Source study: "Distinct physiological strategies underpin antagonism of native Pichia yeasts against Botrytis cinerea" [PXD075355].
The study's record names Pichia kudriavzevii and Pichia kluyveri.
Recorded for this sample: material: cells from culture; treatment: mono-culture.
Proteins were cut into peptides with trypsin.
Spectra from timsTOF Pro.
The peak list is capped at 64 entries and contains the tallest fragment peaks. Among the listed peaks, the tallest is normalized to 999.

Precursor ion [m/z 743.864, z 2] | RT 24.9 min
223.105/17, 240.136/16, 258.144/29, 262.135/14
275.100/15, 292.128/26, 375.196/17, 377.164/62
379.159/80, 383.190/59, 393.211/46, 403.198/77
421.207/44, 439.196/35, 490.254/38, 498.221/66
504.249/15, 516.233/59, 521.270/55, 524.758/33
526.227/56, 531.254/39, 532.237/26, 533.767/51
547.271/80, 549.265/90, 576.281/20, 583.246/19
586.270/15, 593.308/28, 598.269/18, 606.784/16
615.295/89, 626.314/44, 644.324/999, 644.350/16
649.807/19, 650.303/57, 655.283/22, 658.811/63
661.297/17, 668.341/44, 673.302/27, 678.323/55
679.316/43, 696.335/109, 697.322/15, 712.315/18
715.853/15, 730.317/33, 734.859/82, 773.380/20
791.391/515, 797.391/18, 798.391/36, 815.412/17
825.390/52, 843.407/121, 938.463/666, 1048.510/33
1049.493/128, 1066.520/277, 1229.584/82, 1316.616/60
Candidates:
  GLSYQFFPGLDDK, 99%
Share of listed intensity explained: 91%
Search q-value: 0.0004
Source protein: Lysophospholipase (DAPK24_012490, A0AAV5R1Z9)
Measured neutral mass: 1485.713 Da
Residues whose order the peaks leave open: G1-L2, D11-K13
Annotated peaks:
y6 644.32
y8 938.46
y7 791.39
y9 1066.52
y9-NH3 1049.49
b7 843.41
b6 696.34
b5 549.27
y10++ 615.30
y10 1229.58
p-H2O++ 734.86
SYQ internal 379.16
y5 547.27
b4-H2O 403.20
PGLDD internal 498.22
y11++ 658.81
y3 377.16
y11 1316.62
PGLD internal 383.19
y11-NH3++ 650.30
SYQF internal 526.23
b6-H2O 678.32
a5 521.27
b7-H2O 825.39
y9++ 533.77
a4 393.21
b4 421.21
a6 668.34
y6-H2O 626.31
b6-NH3 679.32
b5-H2O 531.25
y4 490.25
YQF internal 439.20
y9-H2O++ 524.76
y9-H2O 1048.51
b3 258.14
YQ internal 292.13
b5-NH3 532.24
y7-H2O 773.38
y11-H2O++ 649.81
a7 815.41
b3-H2O 240.14
y10-NH3++ 606.78